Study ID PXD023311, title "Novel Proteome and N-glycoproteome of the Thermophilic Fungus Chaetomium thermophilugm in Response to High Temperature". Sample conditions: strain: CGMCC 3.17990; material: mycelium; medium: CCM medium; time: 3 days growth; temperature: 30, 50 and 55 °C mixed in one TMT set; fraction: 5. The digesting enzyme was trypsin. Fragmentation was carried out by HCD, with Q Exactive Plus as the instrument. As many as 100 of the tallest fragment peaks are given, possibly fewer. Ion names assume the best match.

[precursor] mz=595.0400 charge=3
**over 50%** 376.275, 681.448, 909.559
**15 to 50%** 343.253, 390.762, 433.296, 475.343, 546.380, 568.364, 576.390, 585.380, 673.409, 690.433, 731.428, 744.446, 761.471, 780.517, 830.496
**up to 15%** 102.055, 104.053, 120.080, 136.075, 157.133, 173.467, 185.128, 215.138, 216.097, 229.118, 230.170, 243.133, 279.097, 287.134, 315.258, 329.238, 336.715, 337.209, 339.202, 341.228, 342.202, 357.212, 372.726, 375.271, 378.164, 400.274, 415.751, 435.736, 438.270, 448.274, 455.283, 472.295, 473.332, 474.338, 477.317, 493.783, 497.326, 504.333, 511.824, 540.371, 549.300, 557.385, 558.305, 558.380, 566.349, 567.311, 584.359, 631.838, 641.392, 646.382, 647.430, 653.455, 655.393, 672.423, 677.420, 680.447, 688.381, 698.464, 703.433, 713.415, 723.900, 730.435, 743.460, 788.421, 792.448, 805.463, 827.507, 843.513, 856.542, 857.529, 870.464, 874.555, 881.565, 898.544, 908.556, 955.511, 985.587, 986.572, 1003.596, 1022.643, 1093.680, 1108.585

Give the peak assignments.
  376.28 y_1
  475.34 y_2
  576.39 y_3
  690.43 y_4
  761.47 y_5
  874.56 y_6
  1003.60 y_7
  343.25 b_1
  497.33 b_3
  568.36 b_4
  681.45 b_5
  780.52 b_6
  909.56 b_7
  1022.64 b_8
  1093.68 b_9
  558.38 y_3-H2O
  672.42 y_4-H2O
  673.41 y_4-NH3
  336.72 y_4-H2O++
  337.21 y_4-NH3++
  743.46 y_5-H2O
  744.45 y_5-NH3
  372.73 y_5-NH3++
  856.54 y_6-H2O
  857.53 y_6-NH3
  985.59 y_7-H2O
  986.57 y_7-NH3
  493.78 y_7-NH3++
  315.26 a_1
  540.37 a_4
  653.46 a_5
  881.57 a_7
  157.13 internal AL-CO
  185.13 internal AL
  215.14 internal EL-CO
  216.10 internal NT
  229.12 internal VE
  243.13 internal EL
  287.13 internal ANT
  339.20 internal PGAL
  342.20 internal LVE
  438.27 internal PGALV
  455.28 internal LVEL
  567.31 internal PGALVE
  102.06 immonium E
  230.17 tag ion

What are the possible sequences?
  (tmt)-IPGALVELANTVK(tmt) | 0.99

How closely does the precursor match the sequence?
Calc. m/z 595.0413, error -2.2 ppm.

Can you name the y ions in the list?
y1, y2, y3, y4, y5, y6 and y7.

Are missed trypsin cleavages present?
It has none.